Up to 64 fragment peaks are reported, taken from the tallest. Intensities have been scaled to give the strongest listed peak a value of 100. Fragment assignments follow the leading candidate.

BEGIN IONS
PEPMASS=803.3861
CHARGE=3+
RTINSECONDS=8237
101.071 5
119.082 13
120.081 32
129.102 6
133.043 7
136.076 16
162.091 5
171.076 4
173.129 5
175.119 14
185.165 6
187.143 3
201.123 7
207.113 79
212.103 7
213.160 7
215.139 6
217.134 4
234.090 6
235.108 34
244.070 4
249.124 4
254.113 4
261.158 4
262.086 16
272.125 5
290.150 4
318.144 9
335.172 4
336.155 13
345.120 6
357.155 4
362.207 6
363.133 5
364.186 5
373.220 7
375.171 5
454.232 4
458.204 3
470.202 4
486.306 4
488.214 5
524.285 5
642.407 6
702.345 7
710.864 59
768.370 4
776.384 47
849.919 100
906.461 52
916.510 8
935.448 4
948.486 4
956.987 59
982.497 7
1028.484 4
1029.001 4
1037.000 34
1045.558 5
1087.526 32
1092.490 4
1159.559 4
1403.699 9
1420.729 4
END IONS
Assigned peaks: 849.919 [y13^2+]; 207.113 [a2]; 956.987 [y15^2+]; 710.864 [y11^2+]; 906.461 [y14^2+]; 776.384 [y12^2+]; 235.108 [b2]; 1037.000 [y16^2+]; 120.081 [immonium F]; 1087.526 [y17^2+]; 262.086 [TC(cam) internal]; 175.119 [y1]; 336.155 [b3]; 318.144 [b3-H2O]; 1403.699 [y11-NH3]; 702.345 [y11-NH3^2+]; 373.220 [y3]; 133.043 [immonium C(cam)]; 642.407 [y5]; 215.139 [TL internal]; 362.207 [TLF internal]; 234.090 [TC(cam)-CO internal]; 363.133 [TC(cam)T internal]; 524.285 [y8^2+]; 375.171 [C(cam)TL internal]; 486.306 [y4]; 948.486 [y15-NH3^2+]; 249.124 [FT internal]; 1028.484 [y16-NH3^2+]; 261.158 [LF internal]; 1420.729 [y11]; 187.143 [TL-CO internal]
Proposed peptide: SFTC(cam)TLFMPFEEFERLPTR
Posterior probability: 99%
Modifications: carbamidomethylation on C4
Monoisotopic mass: 2407.1341 Da
Explained intensity: 79%
Observed mass: 2407.136 Da
Residues whose order the peaks leave open: S1-F2, P9-E11, E12-E14, P17-T18

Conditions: The sample under study is from Mus musculus. The sample: genotype: wild type; material: kidney; extract: integral membrane fraction (carbonate-extracted); time: adult. The peptides come from proteins digested with trypsin.